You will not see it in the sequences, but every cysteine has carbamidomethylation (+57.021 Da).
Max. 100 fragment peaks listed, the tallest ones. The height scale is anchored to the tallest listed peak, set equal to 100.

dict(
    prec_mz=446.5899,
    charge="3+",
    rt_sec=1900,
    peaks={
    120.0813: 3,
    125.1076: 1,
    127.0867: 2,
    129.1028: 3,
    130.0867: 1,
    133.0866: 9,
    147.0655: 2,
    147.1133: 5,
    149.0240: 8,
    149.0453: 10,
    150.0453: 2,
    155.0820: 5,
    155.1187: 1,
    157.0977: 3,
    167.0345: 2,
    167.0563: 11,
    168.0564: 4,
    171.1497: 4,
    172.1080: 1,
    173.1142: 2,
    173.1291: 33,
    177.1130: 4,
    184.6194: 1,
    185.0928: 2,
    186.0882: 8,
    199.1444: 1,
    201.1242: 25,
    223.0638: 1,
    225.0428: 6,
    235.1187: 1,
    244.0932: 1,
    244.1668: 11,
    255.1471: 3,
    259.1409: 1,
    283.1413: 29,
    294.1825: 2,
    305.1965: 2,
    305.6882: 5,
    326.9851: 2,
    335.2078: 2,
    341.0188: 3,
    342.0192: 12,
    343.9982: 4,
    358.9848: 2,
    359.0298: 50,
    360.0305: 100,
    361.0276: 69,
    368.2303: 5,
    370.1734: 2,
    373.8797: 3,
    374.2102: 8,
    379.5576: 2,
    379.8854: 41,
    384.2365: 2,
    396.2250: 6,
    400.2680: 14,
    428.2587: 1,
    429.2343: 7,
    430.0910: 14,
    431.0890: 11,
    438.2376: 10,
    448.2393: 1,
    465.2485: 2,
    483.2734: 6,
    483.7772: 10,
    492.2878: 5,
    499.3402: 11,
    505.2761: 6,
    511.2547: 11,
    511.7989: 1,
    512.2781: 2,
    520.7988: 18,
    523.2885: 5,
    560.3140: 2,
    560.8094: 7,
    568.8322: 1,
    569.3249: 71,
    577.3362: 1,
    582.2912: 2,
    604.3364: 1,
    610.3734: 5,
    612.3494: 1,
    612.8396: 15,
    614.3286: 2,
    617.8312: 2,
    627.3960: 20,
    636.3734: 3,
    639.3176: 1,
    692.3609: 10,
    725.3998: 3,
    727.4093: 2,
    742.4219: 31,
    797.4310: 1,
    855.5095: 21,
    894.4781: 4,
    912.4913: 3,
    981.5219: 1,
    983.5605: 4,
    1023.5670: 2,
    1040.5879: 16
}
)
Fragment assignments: y_1 +K 147.1133, y_2 +P 244.1668, y_3 +R 400.2680, y_4 +V 499.3402, y_5 +Q 627.3960, y_6 +N[+0.9840] 742.4219, y_7 +I 855.5095, y_7++ 428.2587, y_8 +Q 983.5605, y_8++ 492.2878, y_9 +G 1040.5879, y_9++ 520.7988, y_10++ +P 569.3249, y_10+++ 379.8854, y_11++ +S 612.8396, b_2 +IS 201.1242, y_1-H2O 129.1028, y_1-NH3 130.0867, y_5-NH3 610.3734, y_5-NH3++ 305.6882, y_6-NH3 725.3998, y_8-NH3++ 483.7772, y_9-NH3 1023.5670, y_10-NH3++ 560.8094, b_5-H2O 465.2485, a_2 173.1291, int(PGQ) 283.1413, int(SPGQ) 370.1734, int(QVR) 384.2365, int(PGQI) 396.2250, int(PGQIN[+0.9840]) 511.2547
Proposed sequence: ISPGQIN[+0.9840]QVRPK (prob. 0.98)
Modifications: deamidation on N7
Elemental formula: C58H100N18O18
Calculated mass: 1336.7463 Da
Matched intensity: 48%
Taxon: Homo sapiens
Precursor neutral mass: 1336.748 Da
Residues the ladder does not order: none

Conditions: Species: Homo sapiens. Proteolytic enzyme: trypsin. The technique used to fragment the peptides was HCD.